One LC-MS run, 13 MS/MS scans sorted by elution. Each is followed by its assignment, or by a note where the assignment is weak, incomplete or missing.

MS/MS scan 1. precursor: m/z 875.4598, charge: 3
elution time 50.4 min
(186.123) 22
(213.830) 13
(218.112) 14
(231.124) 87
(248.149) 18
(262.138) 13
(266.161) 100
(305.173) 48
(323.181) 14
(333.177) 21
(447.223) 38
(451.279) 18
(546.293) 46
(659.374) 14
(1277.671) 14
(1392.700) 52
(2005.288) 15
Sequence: GKHKPTFANHIDSGDFVIIVNADK at M+1
Assignment confidence: 85%
Other possibilities: GKHKPTFAN[Deamidated]HIDSGDFVIIVNADK (5%)
The extra dalton could be deamidation or an isotope peak.
Matched intensity: 73%
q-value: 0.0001
Residues whose order the peaks leave open: G1-K2, P5-I11, S13-I18, D23-K24
Matched peaks, assuming the first:
(186.123) 22 "b2"
(213.830) 13 "?"
(218.112) 14 "?"
(231.124) 87 "?"
(248.149) 18 "?"
(262.138) 13 "y2"
(266.161) 100 "KH internal"
(305.173) 48 "b3-18"
(323.181) 14 "b3"
(333.177) 21 "y3"
(447.223) 38 "y4"
(451.279) 18 "b4"
(546.293) 46 "y5"
(659.374) 14 "y6"
(1277.671) 14 "y12"
(1392.700) 52 "y13"
(2005.288) 15 "?"

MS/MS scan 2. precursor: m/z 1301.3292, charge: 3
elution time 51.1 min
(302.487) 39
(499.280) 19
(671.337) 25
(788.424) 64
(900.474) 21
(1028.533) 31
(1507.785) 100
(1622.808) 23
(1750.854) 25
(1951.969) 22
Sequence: TKPATTTQAGAPIASDTHSLTVGADGPTVLHDHYLVEK at M+2
Assignment confidence: 60%
Other possibilities: something else (40%)
Matched peaks:
(302.487) 39 "?"
(499.280) 19 "b5"
(671.337) 25 "?"
(788.424) 64 "y6"
(900.474) 21 "b9"
(1028.533) 31 "b11"
(1507.785) 100 "y13"
(1622.808) 23 "y14"
(1750.854) 25 "y16"
(1951.969) 22 "?"

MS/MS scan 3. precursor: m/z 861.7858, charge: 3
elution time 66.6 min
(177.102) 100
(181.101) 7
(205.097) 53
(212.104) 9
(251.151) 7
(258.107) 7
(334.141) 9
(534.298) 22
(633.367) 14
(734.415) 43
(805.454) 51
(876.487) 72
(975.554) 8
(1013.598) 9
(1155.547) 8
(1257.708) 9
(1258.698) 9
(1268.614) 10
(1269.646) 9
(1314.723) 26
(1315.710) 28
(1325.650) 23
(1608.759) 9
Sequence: GFESAENAVHILGPGGAVAATVSGSKR at M+1
Assignment confidence: 90%
Other possibilities: none found
Matched intensity: 85%
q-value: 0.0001
Residues whose order the peaks leave open: G1-F2, S4-I11, P14-A17, S23-R27
Matched peaks:
(177.102) 100 "a2"
(181.101) 7 "?"
(205.097) 53 "b2"
(212.104) 9 "GPG internal"
(251.151) 7 "HI internal"
(258.107) 7 "?"
(334.141) 9 "b3"
(534.298) 22 "y5"
(633.367) 14 "y6"
(734.415) 43 "y7"
(805.454) 51 "y8"
(876.487) 72 "y9"
(975.554) 8 "y10"
(1013.598) 9 "?"
(1155.547) 8 "b11"
(1257.708) 9 "y14"
(1258.698) 9 "?"
(1268.614) 10 "b12"
(1269.646) 9 "?"
(1314.723) 26 "y15"
(1315.710) 28 "?"
(1325.650) 23 "b13"
(1608.759) 9 "?"

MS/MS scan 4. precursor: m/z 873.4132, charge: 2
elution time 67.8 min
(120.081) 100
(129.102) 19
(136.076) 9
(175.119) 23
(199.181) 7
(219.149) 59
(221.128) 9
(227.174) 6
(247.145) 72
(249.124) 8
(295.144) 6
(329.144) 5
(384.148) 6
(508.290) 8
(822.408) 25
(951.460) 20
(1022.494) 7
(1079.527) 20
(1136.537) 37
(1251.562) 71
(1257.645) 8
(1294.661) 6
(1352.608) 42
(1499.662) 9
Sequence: VFFTN[Deamidated]GGAEANEYAVR
Assignment confidence: 99%
Other possibilities: none found
Error: +3.5 ppm
Matched intensity: 91%
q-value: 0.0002
Residues whose order the peaks leave open: V1-F2, A10-E12, Y13-V15
Matched peaks:
(120.081) 100 "imm F"
(129.102) 19 "?"
(136.076) 9 "imm Y"
(175.119) 23 "y1"
(199.181) 7 "?"
(219.149) 59 "a2"
(221.128) 9 "FT-28 internal"
(227.174) 6 "?"
(247.145) 72 "b2"
(249.124) 8 "FT internal"
(295.144) 6 "FF internal"
(329.144) 5 "GAEA internal"
(384.148) 6 "?"
(508.290) 8 "y4"
(822.408) 25 "y7"
(951.460) 20 "y8"
(1022.494) 7 "y9"
(1079.527) 20 "y10"
(1136.537) 37 "y11"
(1251.562) 71 "y12"
(1257.645) 8 "?"
(1294.661) 6 "?"
(1352.608) 42 "y13"
(1499.662) 9 "y14"

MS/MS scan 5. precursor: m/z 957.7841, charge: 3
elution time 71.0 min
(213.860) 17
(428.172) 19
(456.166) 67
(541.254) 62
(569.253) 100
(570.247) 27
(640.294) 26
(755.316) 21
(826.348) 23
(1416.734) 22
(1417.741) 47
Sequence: GC[Carbamidomethyl]THLADAPDC[Carbamidomethyl]ALIEAAERGELGETGR at M+2
Assignment confidence: 60%
Other possibilities: something else (40%)
Matched peaks:
(213.860) 17 "?"
(428.172) 19 "a4"
(456.166) 67 "b4"
(541.254) 62 "a5"
(569.253) 100 "b5"
(570.247) 27 "?"
(640.294) 26 "b6"
(755.316) 21 "b7"
(826.348) 23 "b8"
(1416.734) 22 "?"
(1417.741) 47 "?"

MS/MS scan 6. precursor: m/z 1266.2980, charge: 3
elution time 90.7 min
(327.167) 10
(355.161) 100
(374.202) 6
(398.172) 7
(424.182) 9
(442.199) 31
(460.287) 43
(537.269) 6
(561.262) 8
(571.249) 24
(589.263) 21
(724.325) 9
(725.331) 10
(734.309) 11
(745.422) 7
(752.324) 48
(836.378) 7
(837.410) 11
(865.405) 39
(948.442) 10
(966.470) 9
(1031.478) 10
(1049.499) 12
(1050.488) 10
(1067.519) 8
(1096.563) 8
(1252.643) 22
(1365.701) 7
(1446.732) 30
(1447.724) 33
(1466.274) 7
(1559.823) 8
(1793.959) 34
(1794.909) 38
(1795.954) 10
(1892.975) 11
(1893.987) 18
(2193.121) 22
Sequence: PAGESFYITTPIYYPSDVPHIGHGYTSVAVDTLAR at M+2
Assignment confidence: 90%
Other possibilities: none found
Matched intensity: 80%
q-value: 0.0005
Residues whose order the peaks leave open: P1-E4, P11-Y14, P15-D17, P19-H20, G22-H23, G24-V28, A29-D31, T32-R35
Matched peaks:
(327.167) 10 "a4"
(355.161) 100 "b4"
(374.202) 6 "?"
(398.172) 7 "SFY internal"
(424.182) 9 "b5-18"
(442.199) 31 "b5"
(460.287) 43 "y4"
(537.269) 6 "PIYY internal"
(561.262) 8 "?"
(571.249) 24 "b6-18"
(589.263) 21 "b6"
(724.325) 9 "?"
(725.331) 10 "?"
(734.309) 11 "b7-18"
(745.422) 7 "y7"
(752.324) 48 "b7"
(836.378) 7 "?"
(837.410) 11 "a8"
(865.405) 39 "b8"
(948.442) 10 "b9-18"
(966.470) 9 "b9"
(1031.478) 10 "?"
(1049.499) 12 "b10-18"
(1050.488) 10 "?"
(1067.519) 8 "b10"
(1096.563) 8 "y21^2"
(1252.643) 22 "y12"
(1365.701) 7 "?"
(1446.732) 30 "y14"
(1447.724) 33 "y14 iso1"
(1466.274) 7 "?"
(1559.823) 8 "y15"
(1793.959) 34 "y17"
(1794.909) 38 "?"
(1795.954) 10 "?"
(1892.975) 11 "y18"
(1893.987) 18 "y18 iso1"
(2193.121) 22 "?"

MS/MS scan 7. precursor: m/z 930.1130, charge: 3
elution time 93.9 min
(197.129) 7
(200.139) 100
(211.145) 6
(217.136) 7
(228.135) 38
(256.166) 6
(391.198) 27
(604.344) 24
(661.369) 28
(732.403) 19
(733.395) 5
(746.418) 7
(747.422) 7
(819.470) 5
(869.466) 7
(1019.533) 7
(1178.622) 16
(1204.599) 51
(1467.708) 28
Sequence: NLYSLYQEAHTPWEWHAPIFER at M+1
Assignment confidence: 70%
Other possibilities: NLYSLYQ[Deamidated]EAHTPWEWHAPIFER (15%)
The extra dalton could be deamidation or an isotope peak.
Matched peaks, assuming the first:
(197.129) 7 "?"
(200.139) 100 "a2"
(211.145) 6 "PI internal"
(217.136) 7 "?"
(228.135) 38 "b2"
(256.166) 6 "?"
(391.198) 27 "b3"
(604.344) 24 "?"
(661.369) 28 "y5"
(732.403) 19 "y6"
(733.395) 5 "?"
(746.418) 7 "?"
(747.422) 7 "?"
(819.470) 5 "?"
(869.466) 7 "y7"
(1019.533) 7 "?"
(1178.622) 16 "?"
(1204.599) 51 "?"
(1467.708) 28 "y11"

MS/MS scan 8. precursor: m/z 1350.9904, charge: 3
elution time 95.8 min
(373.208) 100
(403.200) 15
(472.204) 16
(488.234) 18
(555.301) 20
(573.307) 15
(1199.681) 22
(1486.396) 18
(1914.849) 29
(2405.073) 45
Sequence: IIGTGMLGNATPATSFLPETYPN[Deamidated]YHEASTVYTYDPEK at M+1
Assignment confidence: 55%
Other possibilities: something else (45%)
Matched peaks:
(373.208) 100 "y3"
(403.200) 15 "TGML internal"
(472.204) 16 "?"
(488.234) 18 "y4"
(555.301) 20 "b6-18"
(573.307) 15 "b6"
(1199.681) 22 "?"
(1486.396) 18 "?"
(1914.849) 29 "y16"
(2405.073) 45 "y20"

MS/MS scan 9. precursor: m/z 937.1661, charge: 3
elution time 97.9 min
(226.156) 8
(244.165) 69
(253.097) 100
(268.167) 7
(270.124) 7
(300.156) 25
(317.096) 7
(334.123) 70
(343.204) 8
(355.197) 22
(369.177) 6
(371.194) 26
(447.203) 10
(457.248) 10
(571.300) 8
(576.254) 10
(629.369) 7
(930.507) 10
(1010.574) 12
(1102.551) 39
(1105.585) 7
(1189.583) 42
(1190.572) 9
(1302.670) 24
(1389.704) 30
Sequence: WM[Oxidation]IEVQGVPADRVVMAPLGGLTVEPK at M+1
Assignment confidence: 55%
Other possibilities: W[Oxidation]MIEVQGVPADRVVMAPLGGLTVEPK at M+1 (5%); something else (40%)
Positional isomers that this scan does not fully resolve.
Matched peaks, assuming the first:
(226.156) 8 "y2-18"
(244.165) 69 "y2"
(253.097) 100 "?"
(268.167) 7 "VPA internal"
(270.124) 7 "b2-64"
(300.156) 25 "?"
(317.096) 7 "?"
(334.123) 70 "b2"
(343.204) 8 "?"
(355.197) 22 "y3-18"
(369.177) 6 "?"
(371.194) 26 "?"
(447.203) 10 "b3"
(457.248) 10 "?"
(571.300) 8 "?"
(576.254) 10 "b4"
(629.369) 7 "?"
(930.507) 10 "?"
(1010.574) 12 "y10"
(1102.551) 39 "?"
(1105.585) 7 "?"
(1189.583) 42 "?"
(1190.572) 9 "?"
(1302.670) 24 "?"
(1389.704) 30 "?"

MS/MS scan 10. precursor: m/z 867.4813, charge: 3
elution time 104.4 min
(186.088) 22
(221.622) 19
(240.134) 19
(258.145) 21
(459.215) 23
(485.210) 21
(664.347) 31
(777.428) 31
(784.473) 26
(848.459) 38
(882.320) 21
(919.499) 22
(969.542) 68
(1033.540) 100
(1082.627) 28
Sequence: IGSLGLLERENATVLNAALM[Oxidation]QTLR at M+1
Assignment confidence: 85%
Other possibilities: something else (15%)
Matched intensity: 77%
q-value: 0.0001
Residues whose order the peaks leave open: I1-S3, L4-L15, M20-R24
Matched peaks:
(186.088) 22 "NA internal"
(221.622) 19 "?"
(240.134) 19 "b3-18"
(258.145) 21 "b3"
(459.215) 23 "?"
(485.210) 21 "?"
(664.347) 31 "y5"
(777.428) 31 "y6"
(784.473) 26 "?"
(848.459) 38 "y7"
(882.320) 21 "?"
(919.499) 22 "y8"
(969.542) 68 "y9-64"
(1033.540) 100 "y9"
(1082.627) 28 "y10-64"

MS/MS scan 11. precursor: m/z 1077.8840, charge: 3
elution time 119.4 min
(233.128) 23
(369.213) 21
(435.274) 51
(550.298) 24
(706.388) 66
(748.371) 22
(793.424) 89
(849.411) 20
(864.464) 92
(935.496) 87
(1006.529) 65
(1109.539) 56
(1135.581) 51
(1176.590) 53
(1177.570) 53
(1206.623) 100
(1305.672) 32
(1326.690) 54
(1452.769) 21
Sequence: GRNTVGYTPYPTAVTEAFVAEAAASGVDIFR at M+1
Assignment confidence: 90%
Other possibilities: none found
Matched intensity: 81%
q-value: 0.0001
Residues whose order the peaks leave open: G1-Y7, P9-Y10, P11-A17, G26-V27, I29-R31
Matched peaks:
(233.128) 23 "?"
(369.213) 21 "PTAV internal"
(435.274) 51 "y3"
(550.298) 24 "y4"
(706.388) 66 "y6"
(748.371) 22 "b7"
(793.424) 89 "y7"
(849.411) 20 "b8"
(864.464) 92 "y8"
(935.496) 87 "y9"
(1006.529) 65 "y10"
(1109.539) 56 "b10"
(1135.581) 51 "y11"
(1176.590) 53 "?"
(1177.570) 53 "?"
(1206.623) 100 "y12"
(1305.672) 32 "y13"
(1326.690) 54 "?"
(1452.769) 21 "y14"

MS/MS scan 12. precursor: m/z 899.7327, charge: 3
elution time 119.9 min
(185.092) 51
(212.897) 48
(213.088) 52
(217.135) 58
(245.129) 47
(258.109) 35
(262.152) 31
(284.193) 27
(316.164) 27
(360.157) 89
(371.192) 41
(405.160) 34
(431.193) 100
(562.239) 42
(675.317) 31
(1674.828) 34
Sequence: DPFAMLPFC[Carbamidomethyl]GYNM[Oxidation]ADYFGHWLK at M+1
Assignment confidence: 55%
Other possibilities: something else (45%)
Matched peaks:
(185.092) 51 "a2"
(212.897) 48 "?"
(213.088) 52 "b2"
(217.135) 58 "PF-28 internal"
(245.129) 47 "PF internal"
(258.109) 35 "?"
(262.152) 31 "?"
(284.193) 27 "?"
(316.164) 27 "PFA internal"
(360.157) 89 "b3"
(371.192) 41 "?"
(405.160) 34 "PFC[Carbamidomethyl] internal"
(431.193) 100 "b4"
(562.239) 42 "b5"
(675.317) 31 "b6"
(1674.828) 34 "?"

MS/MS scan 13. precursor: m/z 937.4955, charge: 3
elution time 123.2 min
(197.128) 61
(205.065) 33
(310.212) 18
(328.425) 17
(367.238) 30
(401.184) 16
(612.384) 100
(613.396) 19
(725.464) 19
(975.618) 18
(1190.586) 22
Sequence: GM[Oxidation]PVLGIC[Carbamidomethyl]N[Deamidated]GFQMLVEAHLLPGGLIR at M+1
Assignment confidence: 35%
Other possibilities: GM[Oxidation]PVLGIC[Carbamidomethyl]NGFQMLVEAHLLPGGLIR at M+2 (20%); something else (45%)
The extra dalton could be deamidation or an isotope peak.
Matched peaks, assuming the first:
(197.128) 61 "PV internal"
(205.065) 33 "b2"
(310.212) 18 "PVL internal"
(328.425) 17 "?"
(367.238) 30 "PVLG internal"
(401.184) 16 "b4"
(612.384) 100 "y6"
(613.396) 19 "?"
(725.464) 19 "y7"
(975.618) 18 "y9"
(1190.586) 22 "?"

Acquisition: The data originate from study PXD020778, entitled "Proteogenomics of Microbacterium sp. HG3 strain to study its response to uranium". Organism: Microbacterium sp. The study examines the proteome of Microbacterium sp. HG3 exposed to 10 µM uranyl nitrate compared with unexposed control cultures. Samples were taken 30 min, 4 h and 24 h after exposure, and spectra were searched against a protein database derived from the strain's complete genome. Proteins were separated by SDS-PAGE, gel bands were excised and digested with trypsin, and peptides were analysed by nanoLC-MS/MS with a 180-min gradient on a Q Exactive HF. Recorded for this sample: strain: HG3. Enzymatic digestion was performed using trypsin. The mass spectrometer used for acquisition was Q Exactive HF.